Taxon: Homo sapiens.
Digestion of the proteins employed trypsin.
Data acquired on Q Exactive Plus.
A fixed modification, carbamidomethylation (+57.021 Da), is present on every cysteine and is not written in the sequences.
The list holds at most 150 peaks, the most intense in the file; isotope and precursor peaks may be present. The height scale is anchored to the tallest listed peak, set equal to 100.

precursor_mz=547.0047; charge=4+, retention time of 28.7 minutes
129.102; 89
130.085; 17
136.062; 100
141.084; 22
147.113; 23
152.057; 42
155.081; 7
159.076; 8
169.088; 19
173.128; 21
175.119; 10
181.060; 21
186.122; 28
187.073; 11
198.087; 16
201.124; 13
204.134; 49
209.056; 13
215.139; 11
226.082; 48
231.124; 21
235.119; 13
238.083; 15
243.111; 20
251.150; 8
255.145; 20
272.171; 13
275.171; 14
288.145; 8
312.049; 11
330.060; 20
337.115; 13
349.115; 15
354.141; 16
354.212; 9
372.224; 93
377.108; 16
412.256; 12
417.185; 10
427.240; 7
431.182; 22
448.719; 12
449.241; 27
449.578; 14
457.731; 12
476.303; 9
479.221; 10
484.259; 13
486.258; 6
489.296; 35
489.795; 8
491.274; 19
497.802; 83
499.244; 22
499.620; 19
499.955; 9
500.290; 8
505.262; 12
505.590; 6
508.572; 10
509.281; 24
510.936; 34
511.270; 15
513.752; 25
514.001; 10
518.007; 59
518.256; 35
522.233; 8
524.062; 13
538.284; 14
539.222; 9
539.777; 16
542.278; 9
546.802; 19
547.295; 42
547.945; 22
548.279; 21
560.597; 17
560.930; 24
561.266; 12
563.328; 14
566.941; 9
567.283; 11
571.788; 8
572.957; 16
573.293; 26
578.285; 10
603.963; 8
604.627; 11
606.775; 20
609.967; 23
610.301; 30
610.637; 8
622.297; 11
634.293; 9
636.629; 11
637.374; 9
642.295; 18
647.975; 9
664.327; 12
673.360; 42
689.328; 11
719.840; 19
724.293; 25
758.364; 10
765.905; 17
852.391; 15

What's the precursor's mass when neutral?
In daltons, 2183.990, from (m/z − 1.00728) × 4.

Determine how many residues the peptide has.
The peptide has 19 residues.

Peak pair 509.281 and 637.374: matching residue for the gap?
A residue mass of 128.095, that of lysine (K), matches the observed gap of 128.093.

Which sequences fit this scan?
{"QNQGEGQHLQNS[Phospho]FKHPAGK": 0.99}

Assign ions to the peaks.
147.113 y1 +K | 204.134 y2 +G | 275.171 y3 +A | 372.224 y4 +P | 509.281 y5 +H | 255.145 y5(2+) | 637.374 y6 +K | 243.111 b2 +QN | 129.102 y1-18 | 130.085 y1-17 | 186.122 y2-18 | 354.212 y4-18 | 427.240 y8-98(2+) | 484.259 y9-98(2+) | 673.360 y12-98(2+) | 765.905 y14-98(2+) | 226.082 b2-17 | 354.141 b3-17 | 539.222 b5-18 | 724.293 b7-18 | 431.182 b8-18(2+)